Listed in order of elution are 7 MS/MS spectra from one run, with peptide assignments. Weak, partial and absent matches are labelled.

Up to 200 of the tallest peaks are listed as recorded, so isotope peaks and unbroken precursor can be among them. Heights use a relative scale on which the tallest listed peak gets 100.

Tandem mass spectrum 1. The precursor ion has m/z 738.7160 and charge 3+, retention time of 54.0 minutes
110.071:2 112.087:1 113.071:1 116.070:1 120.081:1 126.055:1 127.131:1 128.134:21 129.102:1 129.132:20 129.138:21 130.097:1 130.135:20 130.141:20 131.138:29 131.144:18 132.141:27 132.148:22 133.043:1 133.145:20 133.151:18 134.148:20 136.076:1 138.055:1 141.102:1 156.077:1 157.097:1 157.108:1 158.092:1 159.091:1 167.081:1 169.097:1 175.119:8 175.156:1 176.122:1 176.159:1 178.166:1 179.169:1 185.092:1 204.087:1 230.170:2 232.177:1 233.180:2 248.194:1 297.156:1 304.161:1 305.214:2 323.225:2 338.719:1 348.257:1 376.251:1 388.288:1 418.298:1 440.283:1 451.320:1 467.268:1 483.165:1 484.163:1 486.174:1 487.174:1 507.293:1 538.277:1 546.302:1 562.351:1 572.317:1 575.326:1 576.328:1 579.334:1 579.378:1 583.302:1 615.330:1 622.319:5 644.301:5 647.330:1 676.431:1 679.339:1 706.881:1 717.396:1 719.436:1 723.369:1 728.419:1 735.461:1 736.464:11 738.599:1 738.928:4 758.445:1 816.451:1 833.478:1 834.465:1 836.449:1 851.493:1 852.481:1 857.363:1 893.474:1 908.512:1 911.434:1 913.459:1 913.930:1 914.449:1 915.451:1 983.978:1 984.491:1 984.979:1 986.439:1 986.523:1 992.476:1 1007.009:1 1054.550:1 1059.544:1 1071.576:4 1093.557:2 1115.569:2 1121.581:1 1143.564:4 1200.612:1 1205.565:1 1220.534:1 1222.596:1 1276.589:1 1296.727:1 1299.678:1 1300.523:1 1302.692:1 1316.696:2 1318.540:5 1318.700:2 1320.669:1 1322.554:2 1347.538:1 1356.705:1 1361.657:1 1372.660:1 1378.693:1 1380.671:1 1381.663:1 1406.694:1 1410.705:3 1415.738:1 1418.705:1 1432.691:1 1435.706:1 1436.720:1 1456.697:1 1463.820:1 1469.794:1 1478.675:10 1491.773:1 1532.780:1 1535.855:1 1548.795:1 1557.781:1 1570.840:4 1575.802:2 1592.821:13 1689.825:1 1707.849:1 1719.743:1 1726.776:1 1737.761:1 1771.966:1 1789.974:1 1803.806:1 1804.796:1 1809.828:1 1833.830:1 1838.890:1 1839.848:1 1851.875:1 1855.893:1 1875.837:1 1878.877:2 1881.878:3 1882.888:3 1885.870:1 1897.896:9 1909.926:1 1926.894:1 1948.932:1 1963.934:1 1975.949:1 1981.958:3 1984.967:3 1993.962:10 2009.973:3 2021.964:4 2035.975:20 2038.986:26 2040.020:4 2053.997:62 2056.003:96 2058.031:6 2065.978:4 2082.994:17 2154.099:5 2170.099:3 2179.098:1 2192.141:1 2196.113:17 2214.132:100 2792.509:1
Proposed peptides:
1. [TMTpro]-AMDTLGVEYGDK[TMTpro]ER plus a sodium ion in place of a proton (+21.982 Da), site not determined (confidence 40%)
Annotated peaks:
imm. R-NH3	112.087
reporter	127.131
reporter	128.134
reporter	129.132
reporter	129.138
reporter	130.135
reporter	130.141
reporter	131.138
reporter	131.144
reporter	132.141
reporter	132.148
reporter	133.145
reporter	133.151
reporter	134.148
imm. Y	136.076
y1-H2O	157.108
y1-NH3	158.092
y1	175.119
y1 13C	176.122
y2	304.161
tag ion	305.214
a1	348.257
b1	376.251
b2	507.293
b3	644.301
y3-NH3	719.436
y3	736.464
y4-H2O	833.478
y4-NH3	834.465
y4	851.493
y5	908.512
y13-NH3++	911.434
b6	915.451
y6-NH3	1054.550
y6	1071.576
a8	1115.569
b8	1143.564
y7	1200.612
y8	1299.678
y9	1356.705
y10	1469.794
b11	1478.675
y11	1570.840
y12-H2O	1689.825
y12	1707.849
y13	1838.890
b13	2040.020
precursor	2214.132

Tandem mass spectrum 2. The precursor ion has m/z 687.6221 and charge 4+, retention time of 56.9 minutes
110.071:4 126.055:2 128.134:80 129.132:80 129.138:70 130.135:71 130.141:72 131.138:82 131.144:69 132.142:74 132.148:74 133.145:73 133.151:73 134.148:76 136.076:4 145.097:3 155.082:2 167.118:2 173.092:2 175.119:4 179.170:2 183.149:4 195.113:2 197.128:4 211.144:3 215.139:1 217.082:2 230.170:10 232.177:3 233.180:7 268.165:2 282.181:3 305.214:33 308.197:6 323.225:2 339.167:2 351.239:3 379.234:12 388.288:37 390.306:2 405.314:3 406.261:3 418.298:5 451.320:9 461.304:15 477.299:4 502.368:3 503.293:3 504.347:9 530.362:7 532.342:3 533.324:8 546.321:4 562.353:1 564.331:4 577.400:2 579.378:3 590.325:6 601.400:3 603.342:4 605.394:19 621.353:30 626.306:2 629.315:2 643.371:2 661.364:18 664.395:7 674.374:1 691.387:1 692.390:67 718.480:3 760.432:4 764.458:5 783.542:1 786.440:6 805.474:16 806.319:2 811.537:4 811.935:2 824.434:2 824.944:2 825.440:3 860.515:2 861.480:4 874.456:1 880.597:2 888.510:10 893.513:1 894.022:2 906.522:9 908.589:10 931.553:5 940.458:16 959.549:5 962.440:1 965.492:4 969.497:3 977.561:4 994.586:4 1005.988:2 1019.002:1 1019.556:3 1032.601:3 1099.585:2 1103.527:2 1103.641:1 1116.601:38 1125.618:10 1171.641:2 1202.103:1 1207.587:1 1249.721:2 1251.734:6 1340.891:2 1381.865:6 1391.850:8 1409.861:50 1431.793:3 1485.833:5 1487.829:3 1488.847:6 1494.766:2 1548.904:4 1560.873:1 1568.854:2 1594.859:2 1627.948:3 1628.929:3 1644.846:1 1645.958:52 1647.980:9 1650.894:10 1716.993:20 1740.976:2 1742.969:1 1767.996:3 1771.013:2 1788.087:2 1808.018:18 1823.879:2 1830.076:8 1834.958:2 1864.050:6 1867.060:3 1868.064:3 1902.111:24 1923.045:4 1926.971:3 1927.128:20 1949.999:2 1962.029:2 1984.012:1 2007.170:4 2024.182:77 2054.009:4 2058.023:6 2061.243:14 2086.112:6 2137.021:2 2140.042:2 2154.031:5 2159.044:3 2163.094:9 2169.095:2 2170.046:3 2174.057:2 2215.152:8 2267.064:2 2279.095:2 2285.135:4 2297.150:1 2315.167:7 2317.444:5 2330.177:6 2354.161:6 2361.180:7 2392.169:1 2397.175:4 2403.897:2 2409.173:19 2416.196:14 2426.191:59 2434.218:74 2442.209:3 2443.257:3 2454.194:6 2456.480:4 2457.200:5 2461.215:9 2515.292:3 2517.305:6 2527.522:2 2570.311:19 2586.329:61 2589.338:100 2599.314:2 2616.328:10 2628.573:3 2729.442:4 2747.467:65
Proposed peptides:
1. [TMTpro]-IDEYDYSK[TMTpro]PIEGQQK[TMTpro] with a sodium ion in place of a proton (+21.982 Da) (unlocalised) (confidence 40%)
Annotated peaks:
reporter	128.134
reporter	129.132
reporter	129.138
reporter	130.135
reporter	130.141
reporter	131.138
reporter	131.144
reporter	132.142
reporter	132.148
reporter	133.145
reporter	133.151
reporter	134.148
imm. Y	136.076
tag ion	305.214
a1	390.306
b1	418.298
y1	451.320
b2	533.324
y2-NH3	562.353
y2	579.378
y10+++	603.342
y4	764.458
b8++	811.935
b5	940.458
b6	1103.527
y7	1125.618
y10	1808.018
y11	1923.045
b11	1984.012
y12	2086.112
b13	2169.095
y13	2215.152
b14	2297.150
y14	2330.177
precursor	2747.467

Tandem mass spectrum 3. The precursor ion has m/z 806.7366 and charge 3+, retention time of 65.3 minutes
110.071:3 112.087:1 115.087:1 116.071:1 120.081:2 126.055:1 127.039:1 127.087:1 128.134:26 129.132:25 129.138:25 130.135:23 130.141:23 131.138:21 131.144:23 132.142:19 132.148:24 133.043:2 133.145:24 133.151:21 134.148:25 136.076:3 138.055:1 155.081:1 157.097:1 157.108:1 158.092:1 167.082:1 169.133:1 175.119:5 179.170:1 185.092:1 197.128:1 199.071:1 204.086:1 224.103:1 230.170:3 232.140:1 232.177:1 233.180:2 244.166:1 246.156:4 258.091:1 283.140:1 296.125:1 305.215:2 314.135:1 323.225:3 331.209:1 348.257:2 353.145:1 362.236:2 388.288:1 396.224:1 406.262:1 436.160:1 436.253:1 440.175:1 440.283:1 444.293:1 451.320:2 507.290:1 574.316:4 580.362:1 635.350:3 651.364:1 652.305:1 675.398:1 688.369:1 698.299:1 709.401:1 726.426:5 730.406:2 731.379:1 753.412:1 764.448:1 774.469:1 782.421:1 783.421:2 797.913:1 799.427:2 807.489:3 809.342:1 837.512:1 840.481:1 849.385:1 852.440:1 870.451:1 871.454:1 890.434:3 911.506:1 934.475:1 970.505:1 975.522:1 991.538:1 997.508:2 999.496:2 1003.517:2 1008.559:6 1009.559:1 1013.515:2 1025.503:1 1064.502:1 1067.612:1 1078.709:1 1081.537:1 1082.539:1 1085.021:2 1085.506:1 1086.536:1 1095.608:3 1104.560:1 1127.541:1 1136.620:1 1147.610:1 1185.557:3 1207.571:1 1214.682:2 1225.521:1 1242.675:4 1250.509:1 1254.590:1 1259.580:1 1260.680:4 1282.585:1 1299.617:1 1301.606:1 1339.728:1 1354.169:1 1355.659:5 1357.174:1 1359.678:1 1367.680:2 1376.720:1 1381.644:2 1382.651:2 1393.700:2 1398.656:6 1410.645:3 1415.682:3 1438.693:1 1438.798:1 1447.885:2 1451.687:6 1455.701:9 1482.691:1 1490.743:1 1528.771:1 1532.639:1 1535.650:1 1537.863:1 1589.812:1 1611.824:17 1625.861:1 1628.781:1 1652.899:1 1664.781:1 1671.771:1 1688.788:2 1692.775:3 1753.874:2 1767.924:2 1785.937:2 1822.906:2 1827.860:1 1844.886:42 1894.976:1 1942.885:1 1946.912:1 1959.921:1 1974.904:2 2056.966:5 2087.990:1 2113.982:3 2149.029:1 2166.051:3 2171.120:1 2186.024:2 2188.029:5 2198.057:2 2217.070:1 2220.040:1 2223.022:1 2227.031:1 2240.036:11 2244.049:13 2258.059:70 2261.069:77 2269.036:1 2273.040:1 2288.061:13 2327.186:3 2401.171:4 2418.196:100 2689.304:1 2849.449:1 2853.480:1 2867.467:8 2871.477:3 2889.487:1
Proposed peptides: no confident match

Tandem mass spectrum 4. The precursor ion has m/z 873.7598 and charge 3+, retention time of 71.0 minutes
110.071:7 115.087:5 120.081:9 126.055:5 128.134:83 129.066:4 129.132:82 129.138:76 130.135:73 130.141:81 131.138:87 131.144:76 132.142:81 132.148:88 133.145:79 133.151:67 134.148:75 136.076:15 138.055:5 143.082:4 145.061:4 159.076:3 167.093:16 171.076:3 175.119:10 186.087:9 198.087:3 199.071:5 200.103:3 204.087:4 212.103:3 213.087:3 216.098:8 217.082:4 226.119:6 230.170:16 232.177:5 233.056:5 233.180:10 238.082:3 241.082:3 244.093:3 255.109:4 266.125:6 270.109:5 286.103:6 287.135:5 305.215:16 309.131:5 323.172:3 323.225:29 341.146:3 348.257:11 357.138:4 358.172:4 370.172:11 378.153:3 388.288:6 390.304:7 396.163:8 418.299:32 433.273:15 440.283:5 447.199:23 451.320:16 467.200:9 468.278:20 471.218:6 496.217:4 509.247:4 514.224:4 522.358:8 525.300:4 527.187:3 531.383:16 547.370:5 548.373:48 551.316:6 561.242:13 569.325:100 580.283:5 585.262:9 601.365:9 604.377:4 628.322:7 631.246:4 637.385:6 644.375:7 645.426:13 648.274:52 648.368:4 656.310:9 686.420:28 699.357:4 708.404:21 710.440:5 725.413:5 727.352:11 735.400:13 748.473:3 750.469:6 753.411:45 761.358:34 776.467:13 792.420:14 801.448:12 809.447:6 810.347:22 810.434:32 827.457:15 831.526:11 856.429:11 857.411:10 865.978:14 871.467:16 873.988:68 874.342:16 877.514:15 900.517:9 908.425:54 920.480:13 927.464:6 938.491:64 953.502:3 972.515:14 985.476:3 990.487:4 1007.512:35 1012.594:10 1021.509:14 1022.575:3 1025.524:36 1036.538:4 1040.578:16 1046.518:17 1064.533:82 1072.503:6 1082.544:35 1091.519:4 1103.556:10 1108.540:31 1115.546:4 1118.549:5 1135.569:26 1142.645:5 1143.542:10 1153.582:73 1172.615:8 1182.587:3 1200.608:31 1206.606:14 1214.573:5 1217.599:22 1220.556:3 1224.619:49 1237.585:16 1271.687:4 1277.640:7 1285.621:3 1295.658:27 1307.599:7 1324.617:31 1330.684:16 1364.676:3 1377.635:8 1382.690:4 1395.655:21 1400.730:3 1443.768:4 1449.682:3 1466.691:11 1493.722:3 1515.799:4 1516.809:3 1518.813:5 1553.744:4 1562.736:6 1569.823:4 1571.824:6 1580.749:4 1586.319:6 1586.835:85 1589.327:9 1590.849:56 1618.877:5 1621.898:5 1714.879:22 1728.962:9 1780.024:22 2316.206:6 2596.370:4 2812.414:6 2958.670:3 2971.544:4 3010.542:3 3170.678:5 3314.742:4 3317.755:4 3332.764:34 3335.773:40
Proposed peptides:
1. [TMTpro]-YTPSGQSGAAASESLFISNH[Carbamidomethyl]AY (confidence 70%)
Annotated peaks:
imm. H	110.071
int AA-CO	115.087
imm. F	120.081
reporter	128.134
int GA	129.066
reporter	129.132
reporter	129.138
reporter	130.135
reporter	130.141
reporter	131.138
reporter	131.144
reporter	132.142
reporter	132.148
reporter	133.145
reporter	133.151
reporter	134.148
imm. Y	136.076
int AA	143.082
int SG	145.061
int AS	159.076
int GQ	186.087
int QS-H2O	198.087
int SE-H2O	199.071
int GAA	200.103
int QS	216.098
int SE	217.082
int H[Carbamidomethyl]A	266.125
int SGAA	287.135
tag ion	305.215
int NH[Carbamidomethyl]	309.131
int PSGQ	370.172
int SNH[Carbamidomethyl]-H2O	378.153
int SNH[Carbamidomethyl]	396.163
a1	440.283
y3	447.199
int SNH[Carbamidomethyl]A	467.200
b1	468.278
int ISNH[Carbamidomethyl]	509.247
int PSGQSG	514.224
b2-H2O	551.316
y4	561.242
b2	569.325
y5-NH3	631.246
y5	648.274
b3-H2O	648.368
a4	725.413
b4-H2O	735.400
b4	753.411
y6	761.358
b5-H2O	792.420
b5	810.434
y7	908.425
b6-H2O	920.480
b6	938.491
b7-H2O	1007.512
y8	1021.509
b7	1025.524
b8-H2O	1064.533
b8	1082.544
y9-NH3	1091.519
y9	1108.540
b9-H2O	1135.569
b9	1153.582
b10-H2O	1206.606
y10-NH3	1220.556
b10	1224.619
y10	1237.585
b11-H2O	1277.640
b11	1295.658
y11-NH3	1307.599
y11	1324.617
b12-H2O	1364.676
y12-H2O	1377.635
b12	1382.690
y12	1395.655
y13	1466.691
b13-H2O	1493.722
b14-H2O	1580.749

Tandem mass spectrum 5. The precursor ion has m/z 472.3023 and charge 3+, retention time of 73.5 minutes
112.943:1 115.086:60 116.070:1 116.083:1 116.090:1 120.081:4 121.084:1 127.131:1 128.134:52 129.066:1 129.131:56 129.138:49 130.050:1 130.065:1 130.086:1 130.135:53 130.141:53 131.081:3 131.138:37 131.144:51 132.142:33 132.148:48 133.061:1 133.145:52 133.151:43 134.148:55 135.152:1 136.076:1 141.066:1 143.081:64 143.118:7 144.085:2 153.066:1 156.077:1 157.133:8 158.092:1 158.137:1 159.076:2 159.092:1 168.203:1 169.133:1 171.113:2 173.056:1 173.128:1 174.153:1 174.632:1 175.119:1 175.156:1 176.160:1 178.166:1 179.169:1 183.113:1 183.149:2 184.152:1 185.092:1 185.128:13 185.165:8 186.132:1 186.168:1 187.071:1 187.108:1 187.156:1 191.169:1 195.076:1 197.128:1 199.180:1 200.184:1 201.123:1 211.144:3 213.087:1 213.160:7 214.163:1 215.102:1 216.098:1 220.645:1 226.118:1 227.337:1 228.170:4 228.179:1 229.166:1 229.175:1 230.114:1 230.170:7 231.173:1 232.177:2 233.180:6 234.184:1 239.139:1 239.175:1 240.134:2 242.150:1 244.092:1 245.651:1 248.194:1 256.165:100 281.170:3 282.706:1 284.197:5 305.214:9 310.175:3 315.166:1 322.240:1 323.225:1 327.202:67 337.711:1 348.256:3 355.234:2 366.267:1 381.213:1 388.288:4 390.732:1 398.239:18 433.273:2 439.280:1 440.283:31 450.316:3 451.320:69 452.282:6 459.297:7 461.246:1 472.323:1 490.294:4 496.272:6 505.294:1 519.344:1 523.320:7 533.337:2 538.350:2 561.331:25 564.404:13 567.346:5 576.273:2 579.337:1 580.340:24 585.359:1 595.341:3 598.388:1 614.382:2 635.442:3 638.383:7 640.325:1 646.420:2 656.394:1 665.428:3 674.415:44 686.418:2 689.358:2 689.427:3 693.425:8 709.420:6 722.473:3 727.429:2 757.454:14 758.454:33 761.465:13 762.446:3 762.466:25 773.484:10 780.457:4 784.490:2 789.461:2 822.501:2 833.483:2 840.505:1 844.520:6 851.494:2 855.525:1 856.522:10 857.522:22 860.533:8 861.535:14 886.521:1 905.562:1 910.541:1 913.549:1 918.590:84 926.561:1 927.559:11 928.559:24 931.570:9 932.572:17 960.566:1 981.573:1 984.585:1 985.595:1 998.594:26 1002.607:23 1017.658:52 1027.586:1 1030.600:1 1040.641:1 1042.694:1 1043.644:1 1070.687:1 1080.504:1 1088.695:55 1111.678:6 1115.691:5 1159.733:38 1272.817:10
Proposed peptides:
1. [TMTpro]-FAGISALK[TMTpro] (confidence 90%)
Molecular formula: C54[13C]14H113N11[15N]4O16; Mass error: +0.7 ppm
Annotated peaks:
imm. F	120.081
imm. F 13C	121.084
reporter	127.131
reporter	128.134
reporter	129.131
reporter	129.138
reporter	130.135
reporter	130.141
reporter	131.138
reporter	131.144
reporter	132.142
reporter	132.148
reporter	133.145
reporter	133.151
reporter	134.148
reporter	135.152
y2++	282.706
tag ion	305.214
y1	451.320
b1	452.282
b2	523.320
y2	564.404
b3	580.340
y3	635.442
a4	665.428
b4	693.425
y4	722.473
b5-H2O	762.446
b5	780.457
b6-H2O	833.483
b6	851.494

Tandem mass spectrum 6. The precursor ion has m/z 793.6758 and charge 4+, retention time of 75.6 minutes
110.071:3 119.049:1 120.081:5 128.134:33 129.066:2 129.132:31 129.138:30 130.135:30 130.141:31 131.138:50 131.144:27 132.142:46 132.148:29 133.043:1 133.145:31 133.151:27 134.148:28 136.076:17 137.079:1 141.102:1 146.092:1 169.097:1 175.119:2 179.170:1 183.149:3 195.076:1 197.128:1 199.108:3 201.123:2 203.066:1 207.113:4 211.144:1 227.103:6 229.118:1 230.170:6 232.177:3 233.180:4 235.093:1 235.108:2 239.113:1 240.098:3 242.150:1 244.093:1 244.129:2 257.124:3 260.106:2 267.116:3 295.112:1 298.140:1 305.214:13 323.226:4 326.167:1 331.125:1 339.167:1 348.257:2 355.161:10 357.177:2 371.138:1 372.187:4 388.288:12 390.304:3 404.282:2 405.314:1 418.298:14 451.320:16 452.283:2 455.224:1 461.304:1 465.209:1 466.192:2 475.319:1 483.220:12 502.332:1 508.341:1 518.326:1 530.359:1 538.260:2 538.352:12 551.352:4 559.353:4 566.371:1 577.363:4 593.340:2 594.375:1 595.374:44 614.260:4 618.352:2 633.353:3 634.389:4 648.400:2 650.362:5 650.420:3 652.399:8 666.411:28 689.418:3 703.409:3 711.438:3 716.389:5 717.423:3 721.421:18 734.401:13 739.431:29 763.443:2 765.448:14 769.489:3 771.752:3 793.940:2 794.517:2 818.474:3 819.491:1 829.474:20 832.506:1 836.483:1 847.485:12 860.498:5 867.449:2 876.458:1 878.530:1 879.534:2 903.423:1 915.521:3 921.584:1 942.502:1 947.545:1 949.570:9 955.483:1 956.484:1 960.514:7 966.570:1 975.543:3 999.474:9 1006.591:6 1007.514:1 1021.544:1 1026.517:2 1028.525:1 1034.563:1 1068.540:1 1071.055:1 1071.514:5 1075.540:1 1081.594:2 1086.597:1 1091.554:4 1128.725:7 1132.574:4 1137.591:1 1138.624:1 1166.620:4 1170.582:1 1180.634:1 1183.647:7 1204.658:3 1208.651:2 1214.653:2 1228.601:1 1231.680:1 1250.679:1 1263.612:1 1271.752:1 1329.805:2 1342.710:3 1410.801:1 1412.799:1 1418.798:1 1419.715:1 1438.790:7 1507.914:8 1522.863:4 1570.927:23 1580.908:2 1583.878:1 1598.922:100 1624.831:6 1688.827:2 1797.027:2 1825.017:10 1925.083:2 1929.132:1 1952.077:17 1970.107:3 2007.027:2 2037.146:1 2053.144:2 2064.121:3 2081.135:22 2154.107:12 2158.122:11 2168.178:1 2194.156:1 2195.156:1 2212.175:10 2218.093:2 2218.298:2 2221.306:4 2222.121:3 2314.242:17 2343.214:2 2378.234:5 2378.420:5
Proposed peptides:
1. [TMTpro]-IFSSPLGC[Carbamidomethyl]K[TMTpro]PEQQMMYAGSK[TMTpro] (confidence 99%)
Molecular formula: C122[13C]21H230N28[15N]6O39S3; Mass error: -0.2 ppm; Protein match: Glia maturation factor beta (Gmfb, Q63228); Protein's organism: Rattus norvegicus
Annotated peaks:
imm. F	120.081
reporter	128.134
int AG	129.066
reporter	129.132
reporter	129.138
reporter	130.135
reporter	130.141
reporter	131.138
reporter	131.144
reporter	132.142
reporter	132.148
imm. C(cam)	133.043
reporter	133.145
reporter	133.151
reporter	134.148
imm. Y	136.076
imm. Y 13C	137.079
int PL-CO	183.149
int PE-CO	199.108
int FS-CO	207.113
int PL	211.144
int PE	227.103
int FS	235.108
int QQ	257.124
int QM	260.106
int MY-CO	267.116
int MY	295.112
tag ion	305.214
int PEQ	355.161
a1	390.304
b1	418.298
y1	451.320
int PEQQ	483.220
int K[TMTpro]P	530.359
y2	538.352
y3-H2O	577.363
int C[Carbamidomethyl]K[TMTpro]	593.340
y3	595.374
int PEQQM	614.260
b3-H2O	634.389
y4-H2O	648.400
int GC[Carbamidomethyl]K[TMTpro]	650.362
b3	652.399
y4	666.411
a4	711.438
b4-H2O	721.421
b4	739.431
int LGC[Carbamidomethyl]K[TMTpro]	763.443
b5-H2O	818.474
y5	829.474
b5	836.483
int PLGC[Carbamidomethyl]K[TMTpro]	860.498
y6-H2O	942.502
b6	949.570
y6	960.514
b7	1006.591
y7	1091.554
a8	1138.624
b8	1166.620
a9	1570.927
b9-H2O	1580.908
b9	1598.922
a11	1797.027
b11	1825.017
a13	2053.144
b13-NH3	2064.121
b13	2081.135
b14-H2O	2194.156
b14-H2O 13C	2195.156
b14	2212.175
b15	2343.214

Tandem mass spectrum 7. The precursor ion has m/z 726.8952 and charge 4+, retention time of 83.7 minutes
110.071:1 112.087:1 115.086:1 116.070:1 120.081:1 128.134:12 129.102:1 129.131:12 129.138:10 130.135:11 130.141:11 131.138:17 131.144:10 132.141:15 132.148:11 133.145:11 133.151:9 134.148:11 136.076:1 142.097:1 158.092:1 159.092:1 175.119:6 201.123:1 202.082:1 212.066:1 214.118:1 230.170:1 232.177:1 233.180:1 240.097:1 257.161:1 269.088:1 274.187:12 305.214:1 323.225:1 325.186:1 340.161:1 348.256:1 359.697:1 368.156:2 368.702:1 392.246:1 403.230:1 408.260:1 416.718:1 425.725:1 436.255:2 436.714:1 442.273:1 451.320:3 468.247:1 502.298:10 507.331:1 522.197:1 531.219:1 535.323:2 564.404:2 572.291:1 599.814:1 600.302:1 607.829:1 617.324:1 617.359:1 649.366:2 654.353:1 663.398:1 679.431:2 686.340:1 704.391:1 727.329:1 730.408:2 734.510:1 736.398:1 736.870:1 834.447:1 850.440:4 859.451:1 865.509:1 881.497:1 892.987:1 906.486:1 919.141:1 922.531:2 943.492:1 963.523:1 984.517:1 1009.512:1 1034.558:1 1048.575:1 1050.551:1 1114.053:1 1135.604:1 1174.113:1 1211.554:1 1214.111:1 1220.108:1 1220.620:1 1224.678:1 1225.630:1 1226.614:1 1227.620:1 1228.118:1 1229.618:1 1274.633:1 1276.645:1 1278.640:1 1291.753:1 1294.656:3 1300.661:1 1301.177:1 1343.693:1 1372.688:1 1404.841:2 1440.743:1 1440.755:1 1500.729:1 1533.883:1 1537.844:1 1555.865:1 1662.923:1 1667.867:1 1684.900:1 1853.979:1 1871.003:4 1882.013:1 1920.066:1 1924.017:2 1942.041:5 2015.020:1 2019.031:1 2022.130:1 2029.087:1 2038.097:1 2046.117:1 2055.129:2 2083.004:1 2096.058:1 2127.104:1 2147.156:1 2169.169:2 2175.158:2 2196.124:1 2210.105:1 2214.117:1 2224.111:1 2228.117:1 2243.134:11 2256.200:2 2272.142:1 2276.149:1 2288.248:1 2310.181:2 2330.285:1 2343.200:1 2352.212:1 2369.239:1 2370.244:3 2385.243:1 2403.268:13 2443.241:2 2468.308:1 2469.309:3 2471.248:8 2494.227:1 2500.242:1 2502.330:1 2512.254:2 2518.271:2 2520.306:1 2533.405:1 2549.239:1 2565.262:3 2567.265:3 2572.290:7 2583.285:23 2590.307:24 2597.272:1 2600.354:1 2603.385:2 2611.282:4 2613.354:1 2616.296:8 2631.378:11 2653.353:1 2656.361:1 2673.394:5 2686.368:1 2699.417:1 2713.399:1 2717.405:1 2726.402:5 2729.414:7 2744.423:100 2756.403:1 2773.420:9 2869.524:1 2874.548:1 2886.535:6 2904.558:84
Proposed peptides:
1. [TMTpro]-MVNSNLASVEELK[TMTpro]EIDVEVR with a sodium ion in place of a proton (+21.982 Da); the site is not settled (confidence 90%)
Annotated peaks:
imm. R-NH3	112.087
reporter	128.134
reporter	129.131
reporter	129.138
reporter	130.135
reporter	130.141
reporter	131.138
reporter	131.144
reporter	132.141
reporter	132.148
reporter	133.145
reporter	133.151
reporter	134.148
y1-NH3	158.092
y1	175.119
y2-NH3	257.161
y2	274.187
tag ion	305.214
y3	403.230
a1	408.260
b1	436.255
y4	502.298
a2	507.331
b2	535.323
y5-NH3	600.302
y5	617.324
b3	649.366
y6	730.408
b4	736.398
y11-NH3++	834.447
b5	850.440
y7	859.451
b6	963.523
b7	1034.558
y8	1291.753
y9	1404.841
b11	1500.729
y10	1533.883
y11-NH3	1667.867
y11	1684.900
y13-NH3	1853.979
y13	1871.003
y14-H2O	1924.017
y14	1942.041
b13-NH3	2029.087
y15-NH3	2038.097
b13	2046.117
y15	2055.129
a14	2147.156
y16	2169.169
b14	2175.158
y17	2256.200
b15	2288.248
y18	2370.244
b16-H2O	2385.243
b16	2403.268
y19	2469.309
b17	2502.330
a18	2603.385
b18-H2O	2613.354
b18	2631.378
b19-NH3	2713.399
precursor	2904.558

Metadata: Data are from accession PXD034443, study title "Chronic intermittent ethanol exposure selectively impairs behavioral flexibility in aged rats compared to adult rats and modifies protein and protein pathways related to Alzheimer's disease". Sample organism: Rattus norvegicus. Recorded for this sample: material: hippocampus; time: aged (70 weeks old at start); tmt mix: ethanol gavage and water gavage rats; fraction: 22. enzyme=trypsin. Data acquired on Q Exactive HF.